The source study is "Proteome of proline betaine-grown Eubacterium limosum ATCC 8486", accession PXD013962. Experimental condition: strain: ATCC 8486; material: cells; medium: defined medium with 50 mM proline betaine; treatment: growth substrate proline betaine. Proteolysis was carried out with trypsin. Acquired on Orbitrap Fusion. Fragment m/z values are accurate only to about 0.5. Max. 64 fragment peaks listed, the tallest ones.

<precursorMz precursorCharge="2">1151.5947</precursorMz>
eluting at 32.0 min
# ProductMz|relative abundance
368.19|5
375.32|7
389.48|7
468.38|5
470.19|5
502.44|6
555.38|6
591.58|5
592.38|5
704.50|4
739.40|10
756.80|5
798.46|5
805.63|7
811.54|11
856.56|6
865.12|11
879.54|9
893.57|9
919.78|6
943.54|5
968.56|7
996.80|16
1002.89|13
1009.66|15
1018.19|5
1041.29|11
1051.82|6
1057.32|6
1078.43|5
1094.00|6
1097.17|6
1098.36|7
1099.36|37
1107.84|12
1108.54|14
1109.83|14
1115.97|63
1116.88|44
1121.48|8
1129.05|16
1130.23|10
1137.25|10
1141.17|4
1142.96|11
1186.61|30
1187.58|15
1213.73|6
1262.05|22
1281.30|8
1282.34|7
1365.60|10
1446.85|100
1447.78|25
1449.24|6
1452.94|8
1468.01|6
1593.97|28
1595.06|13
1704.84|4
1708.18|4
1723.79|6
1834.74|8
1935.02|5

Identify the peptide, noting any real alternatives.
FYGLVEFPYPSGAGLHVGHVR (99%)

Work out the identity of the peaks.
368.19 is b(3) | 468.38 is y(4) | 704.50 is y(6) | 996.80 is y(19)²⁺ | 1002.89 is y(10) | 1078.43 is y(20)²⁺ | 1142.96 is prec-H2O²⁺ | 1186.61 is y(12) | 1187.58 is y(12)+i | 1213.73 is b(10) | 1446.85 is y(14) | 1447.78 is y(14)+i | 1593.97 is y(15) | 1595.06 is y(15)+i | 1704.84 is y(16)-H2O | 1935.02 is y(18)